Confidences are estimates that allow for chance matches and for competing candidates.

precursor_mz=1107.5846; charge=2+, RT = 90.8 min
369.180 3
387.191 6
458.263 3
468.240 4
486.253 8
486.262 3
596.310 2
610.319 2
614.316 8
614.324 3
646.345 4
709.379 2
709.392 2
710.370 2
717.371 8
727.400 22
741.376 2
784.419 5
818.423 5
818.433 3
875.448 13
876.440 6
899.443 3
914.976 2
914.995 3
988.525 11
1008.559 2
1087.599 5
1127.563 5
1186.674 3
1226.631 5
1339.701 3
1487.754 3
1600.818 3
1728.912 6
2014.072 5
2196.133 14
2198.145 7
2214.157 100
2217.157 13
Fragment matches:
646.345  y5
717.371  y6
818.423  y7
875.448  y8
988.525  y9
1087.599  y10
1186.674  y11
1487.754  y14
1600.818  y15
1728.912  y16
2014.072  y19
387.191  b4
486.253  b5
614.316  b6
727.400  b7
784.419  b8
899.443  b9
1127.563  b11
1226.631  b12
1339.701  b13
369.180  b4-H2O
468.240  b5-H2O
596.310  b6-H2O
709.392  b7-H2O
710.370  b7-NH3
458.263  a5
2214.157  precursor
Interpretation: AESVVQLGDEVVLGTAEQELK
Confidence: 99%
Modified residues: none | Error: +5.4 ppm | Share of listed intensity explained: 80% | Bonds covered: 14 of 20 | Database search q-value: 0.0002 | Neutral mass: 2213.155 Da | Order not shown by the fragments: A1-E2, S3-V4, E17-K21

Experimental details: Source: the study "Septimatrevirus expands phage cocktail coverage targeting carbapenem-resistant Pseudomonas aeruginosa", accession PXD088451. Proteolysis: trypsin. Spectra from timsTOF HT.